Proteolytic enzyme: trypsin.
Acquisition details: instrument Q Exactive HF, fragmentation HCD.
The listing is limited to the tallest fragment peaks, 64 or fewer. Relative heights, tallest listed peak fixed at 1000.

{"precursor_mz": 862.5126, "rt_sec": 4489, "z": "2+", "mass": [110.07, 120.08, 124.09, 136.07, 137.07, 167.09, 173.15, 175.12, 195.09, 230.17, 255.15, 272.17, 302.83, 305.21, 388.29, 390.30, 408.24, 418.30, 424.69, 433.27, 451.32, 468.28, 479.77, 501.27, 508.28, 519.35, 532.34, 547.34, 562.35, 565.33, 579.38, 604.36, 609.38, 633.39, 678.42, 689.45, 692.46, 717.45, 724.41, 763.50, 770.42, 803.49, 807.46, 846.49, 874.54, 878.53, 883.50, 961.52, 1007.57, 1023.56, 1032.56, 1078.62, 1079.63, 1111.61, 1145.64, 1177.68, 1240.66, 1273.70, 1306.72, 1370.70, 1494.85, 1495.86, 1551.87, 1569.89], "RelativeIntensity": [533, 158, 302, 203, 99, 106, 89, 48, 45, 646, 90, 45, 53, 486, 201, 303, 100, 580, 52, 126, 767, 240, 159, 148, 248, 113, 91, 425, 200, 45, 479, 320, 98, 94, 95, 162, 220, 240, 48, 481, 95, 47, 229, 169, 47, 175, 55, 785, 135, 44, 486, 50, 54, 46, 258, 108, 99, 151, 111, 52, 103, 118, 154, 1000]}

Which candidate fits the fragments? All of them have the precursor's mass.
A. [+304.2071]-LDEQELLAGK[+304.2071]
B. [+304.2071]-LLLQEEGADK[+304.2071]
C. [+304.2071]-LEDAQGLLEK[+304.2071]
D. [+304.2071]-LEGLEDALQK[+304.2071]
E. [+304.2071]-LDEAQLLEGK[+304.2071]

Option: D; peptide: [+304.2071]-LEGLEDALQK[+304.2071]. How many b and y ions does each candidate match? 8 for A, 4 for B, 6 for C, 17 for D and 4 for E.

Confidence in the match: 0.99
Matched peaks: 451.32 y1; 579.38 y2; 692.46 y3; 763.50 y4; 878.53 y5; 1007.57 y6; 1177.68 y8; 1306.72 y9; 418.30 b1; 547.34 b2; 604.36 b3; 717.45 b4; 846.49 b5; 961.52 b6; 1032.56 b7; 1145.64 b8; 1273.70 b9; 562.35 y2-NH3; 390.30 a1; 519.35 a2; 689.45 a4; 305.21 intact tag
Looks chimeric with: [+304.2071]-QVTLGAFGHEEEVISNPLSPR (3+), giving 175.12 y1; 272.17 y2; 532.34 b2; 633.39 b3; 770.42 y7; 803.49 b5; 874.54 b6; 883.50 y8; 1078.62 b8; 1111.61 y10; 1240.66 y11